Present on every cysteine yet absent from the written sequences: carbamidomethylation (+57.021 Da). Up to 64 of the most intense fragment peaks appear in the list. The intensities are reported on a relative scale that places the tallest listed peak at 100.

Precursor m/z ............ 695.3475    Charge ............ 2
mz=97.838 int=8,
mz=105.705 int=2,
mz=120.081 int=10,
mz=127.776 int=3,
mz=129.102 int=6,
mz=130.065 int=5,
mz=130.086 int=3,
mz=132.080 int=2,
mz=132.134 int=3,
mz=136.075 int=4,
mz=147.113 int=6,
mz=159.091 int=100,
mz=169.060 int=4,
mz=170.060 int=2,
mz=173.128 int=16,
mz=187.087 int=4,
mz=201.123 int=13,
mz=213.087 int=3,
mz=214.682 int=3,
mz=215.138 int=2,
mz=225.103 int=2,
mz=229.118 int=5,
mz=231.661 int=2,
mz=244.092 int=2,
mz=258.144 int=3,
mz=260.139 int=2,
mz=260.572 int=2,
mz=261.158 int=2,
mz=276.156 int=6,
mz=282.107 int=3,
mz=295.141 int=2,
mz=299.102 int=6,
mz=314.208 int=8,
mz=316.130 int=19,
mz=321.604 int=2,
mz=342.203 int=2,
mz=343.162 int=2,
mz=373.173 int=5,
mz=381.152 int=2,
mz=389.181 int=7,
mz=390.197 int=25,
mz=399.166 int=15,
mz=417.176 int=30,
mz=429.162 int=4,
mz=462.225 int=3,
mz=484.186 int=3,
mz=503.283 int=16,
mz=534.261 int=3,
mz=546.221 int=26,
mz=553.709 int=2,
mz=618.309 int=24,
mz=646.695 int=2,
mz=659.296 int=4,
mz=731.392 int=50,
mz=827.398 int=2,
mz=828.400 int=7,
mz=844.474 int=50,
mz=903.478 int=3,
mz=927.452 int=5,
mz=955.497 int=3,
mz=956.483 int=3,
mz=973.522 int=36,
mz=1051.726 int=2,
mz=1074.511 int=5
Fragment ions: 147.113 is y1+, 276.156 is y2+, 390.197 is y3+, 503.283 is y4+, 618.309 is y5+, 731.392 is y6+, 844.474 is y7+, 973.522 is y8+, 417.176 is b3+, 546.221 is b4+, 659.296 is b5+, 129.102 is y1-H2O+, 130.086 is y1-NH3+, 258.144 is y2-H2O+, 373.173 is y3-NH3+, 955.497 is y8-H2O+, 956.483 is y8-NH3+, 213.087 is b2-H2O+, 399.166 is b3-H2O+, 389.181 is a3+, 201.123 is int ID-CO, 229.118 is int ID, 244.092 is int NE, 316.130 is int WE, 342.203 is int IID, 343.162 is int DLN, 159.091 is immonium W
Call: [+27.9949]-TTWEIIDLNEK
Chance of being right: 85%
Lower-ranked matches: none close
Theoretical neutral mass: 1388.6824 Da | Precursor mass error: -1.4 ppm | Explained intensity: 76% | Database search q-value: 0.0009 | Measured neutral mass: 1388.680 Da

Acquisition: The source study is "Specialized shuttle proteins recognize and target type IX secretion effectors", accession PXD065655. Derived from Flavobacterium johnsoniae. The sample: strain: CJ1827 (streptomycin-resistant derivative of ATCC 17061); material: cell lysate; medium: Casitone Yeast Extract (CYE); extract: anti-GFP co-immunoprecipitation after DSSO cross-linking. Proteolytic enzyme: trypsin. MS/MS acquired on Q Exactive Plus. Fragment m/z values are singly charged equivalents where a charge could be assigned, and as recorded otherwise.